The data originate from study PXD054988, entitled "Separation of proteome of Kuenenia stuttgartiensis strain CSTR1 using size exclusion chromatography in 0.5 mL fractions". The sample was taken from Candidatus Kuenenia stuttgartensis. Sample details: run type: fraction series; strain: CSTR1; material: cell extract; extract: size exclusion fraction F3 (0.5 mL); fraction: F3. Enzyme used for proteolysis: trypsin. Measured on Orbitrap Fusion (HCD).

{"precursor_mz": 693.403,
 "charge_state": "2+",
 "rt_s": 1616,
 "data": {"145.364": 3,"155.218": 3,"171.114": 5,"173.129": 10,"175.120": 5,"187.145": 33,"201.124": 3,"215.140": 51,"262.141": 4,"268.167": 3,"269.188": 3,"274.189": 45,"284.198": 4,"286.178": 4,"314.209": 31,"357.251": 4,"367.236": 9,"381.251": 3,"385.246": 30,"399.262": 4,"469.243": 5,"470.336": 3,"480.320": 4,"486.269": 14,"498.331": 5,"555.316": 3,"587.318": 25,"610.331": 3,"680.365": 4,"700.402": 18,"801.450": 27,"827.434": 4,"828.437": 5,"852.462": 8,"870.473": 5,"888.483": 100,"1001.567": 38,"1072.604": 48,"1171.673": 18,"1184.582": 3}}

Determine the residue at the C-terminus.
Arginine (R)

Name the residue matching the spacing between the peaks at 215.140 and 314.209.
The separation is 99.069, consistent with valine (V) at residue mass 99.068.

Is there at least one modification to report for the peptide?
No, nothing to report.

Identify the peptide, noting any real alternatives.
TLVAISTLTPDVR [very strong]

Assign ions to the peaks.
y1 175.120; y2 274.189; y4 486.269; y5 587.318; y6 700.402; y7 801.450; y8 888.483; y9 1001.567; y10 1072.604; y11 1171.673; b2 215.140; b3 314.209; b4 385.246; b5 498.331; y4-NH3 469.243; y8-H2O 870.473; b4-H2O 367.236; b5-H2O 480.320; a2 187.145; a4 357.251; a5 470.336; internal VA 171.114; internal IS-CO 173.129; internal IS 201.124; internal LVA 284.198

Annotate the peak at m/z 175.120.
At m/z 175.120: y1, corresponding to the last residue (R), charge 1+.

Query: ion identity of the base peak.
m/z 888.483 corresponds to y8, i.e. the last 8 residues (STLTPDVR), charge 1+.

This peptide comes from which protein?
Large ribosomal subunit protein uL18 (rplR, Q1Q160, Kuenenia stuttgartiensis), residues 52 to 64.